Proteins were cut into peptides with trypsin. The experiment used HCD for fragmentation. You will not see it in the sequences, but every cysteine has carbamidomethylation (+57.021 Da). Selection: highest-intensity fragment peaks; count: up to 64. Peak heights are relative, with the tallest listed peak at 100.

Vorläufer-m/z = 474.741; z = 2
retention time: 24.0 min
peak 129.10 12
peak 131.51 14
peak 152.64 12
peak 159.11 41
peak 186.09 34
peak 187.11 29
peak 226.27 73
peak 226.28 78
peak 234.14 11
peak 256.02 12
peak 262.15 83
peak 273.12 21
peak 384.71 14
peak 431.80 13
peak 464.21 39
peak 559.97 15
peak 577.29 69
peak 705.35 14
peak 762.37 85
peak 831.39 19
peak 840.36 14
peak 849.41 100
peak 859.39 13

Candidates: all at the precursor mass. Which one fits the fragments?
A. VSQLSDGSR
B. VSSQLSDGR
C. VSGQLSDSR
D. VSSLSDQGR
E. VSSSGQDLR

C, i.e. VSGQLSDSR. The b and y ion matches total 4 for A, 3 for B, 7 for C, 3 for D and 3 for E.

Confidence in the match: secure, 99%
Annotated peaks: a2 at 159.11 | int GQ at 186.09 | b2 at 187.11 | y2 at 262.15 | int SGQ at 273.12 | y4 at 464.21 | y5 at 577.29 | y6 at 705.35 | y7 at 762.37 | y8-H2O at 831.39 | y8 at 849.41